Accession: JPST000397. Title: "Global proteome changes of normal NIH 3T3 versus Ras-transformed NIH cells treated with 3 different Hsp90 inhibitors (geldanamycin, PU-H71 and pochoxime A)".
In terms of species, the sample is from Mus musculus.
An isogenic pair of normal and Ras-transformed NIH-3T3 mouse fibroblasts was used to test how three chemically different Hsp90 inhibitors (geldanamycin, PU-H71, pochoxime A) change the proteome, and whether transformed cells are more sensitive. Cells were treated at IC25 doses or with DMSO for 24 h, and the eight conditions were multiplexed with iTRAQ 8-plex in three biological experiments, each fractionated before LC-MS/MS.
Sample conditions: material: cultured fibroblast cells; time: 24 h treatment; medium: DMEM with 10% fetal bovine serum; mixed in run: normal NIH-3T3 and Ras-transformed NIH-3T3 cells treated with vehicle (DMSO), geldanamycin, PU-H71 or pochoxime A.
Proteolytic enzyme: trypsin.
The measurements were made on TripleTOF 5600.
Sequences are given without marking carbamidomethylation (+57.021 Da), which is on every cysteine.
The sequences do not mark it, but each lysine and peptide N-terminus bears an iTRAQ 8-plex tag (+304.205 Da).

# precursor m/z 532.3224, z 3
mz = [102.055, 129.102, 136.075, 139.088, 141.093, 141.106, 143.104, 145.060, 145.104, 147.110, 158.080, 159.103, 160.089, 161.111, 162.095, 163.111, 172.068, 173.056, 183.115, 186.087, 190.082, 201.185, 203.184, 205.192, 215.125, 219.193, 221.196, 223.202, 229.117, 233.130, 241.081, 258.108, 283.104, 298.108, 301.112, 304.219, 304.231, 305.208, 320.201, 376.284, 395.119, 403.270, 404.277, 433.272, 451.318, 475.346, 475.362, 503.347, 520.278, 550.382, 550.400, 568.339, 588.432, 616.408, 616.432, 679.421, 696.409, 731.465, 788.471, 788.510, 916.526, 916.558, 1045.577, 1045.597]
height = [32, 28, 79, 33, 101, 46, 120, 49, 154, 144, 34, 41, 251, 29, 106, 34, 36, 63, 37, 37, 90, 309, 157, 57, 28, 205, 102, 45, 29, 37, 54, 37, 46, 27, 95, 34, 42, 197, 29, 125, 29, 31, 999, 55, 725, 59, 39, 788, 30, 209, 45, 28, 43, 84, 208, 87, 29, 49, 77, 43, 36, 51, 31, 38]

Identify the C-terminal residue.
Lysine, K.

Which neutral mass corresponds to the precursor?
It is 1593.945 Da, since (m/z − 1.00728) × 3 gives that value.

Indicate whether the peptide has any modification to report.
The answer is no.

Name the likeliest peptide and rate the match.
VVLGDQDLK
Match confidence: 95%

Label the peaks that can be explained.
y1 451.318
y3 679.421
b1 404.277
b2 503.347
b3 616.432
b5 788.471
b6 916.526
a1 376.284
a2 475.362
a3 588.432
internal GD-CO 145.060
internal GD 173.056
internal DL 229.117
internal GDQ 301.112
cleaved tag 305.208

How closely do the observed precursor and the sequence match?
Calculation gives m/z 532.3257, hence an error of -6.1 ppm.

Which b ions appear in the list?
b1, b2, b3, b5 and b6.

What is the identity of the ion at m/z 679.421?
What appears at m/z 679.421 is y3, namely the last 3 residues (DLK), charge 1+.

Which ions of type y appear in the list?
y1 and y3.